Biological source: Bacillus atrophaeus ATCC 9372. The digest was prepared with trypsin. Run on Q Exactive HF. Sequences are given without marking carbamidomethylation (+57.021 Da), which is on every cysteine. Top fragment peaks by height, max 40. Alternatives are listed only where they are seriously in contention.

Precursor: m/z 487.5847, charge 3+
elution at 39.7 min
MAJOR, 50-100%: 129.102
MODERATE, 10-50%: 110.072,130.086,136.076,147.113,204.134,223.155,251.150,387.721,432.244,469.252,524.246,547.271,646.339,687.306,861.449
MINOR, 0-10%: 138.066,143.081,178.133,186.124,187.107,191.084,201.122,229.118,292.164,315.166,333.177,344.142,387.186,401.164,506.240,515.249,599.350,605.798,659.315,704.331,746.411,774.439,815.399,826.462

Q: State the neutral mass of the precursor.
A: From (m/z − 1.00728) × 3 we get 1459.732 Da.

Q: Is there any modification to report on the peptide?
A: No.

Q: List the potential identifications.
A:
- HIGTDYKVDVEGK: secure, 99%

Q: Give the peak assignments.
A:
y1-H2O	129.102
a2	223.155
y6	646.339
y2	204.134
immonium H	110.072
b5	524.246
b2	251.150
y5	547.271
immonium Y	136.076
y8++	469.252
b6	687.306
y1	147.113
y4	432.244
y1-NH3	130.086
y7++	387.721
y11++	605.798
y2-H2O	186.124
y3	333.177
a6	659.315
y3-H2O	315.166
y7	774.439
internal YK	292.164
y2-NH3	187.107
b5-H2O	506.240
internal IGTD	387.186
internal VE	229.118
internal VE-CO	201.122
b7	815.399
b9++	515.249
internal DVEG	401.164
internal DVE	344.142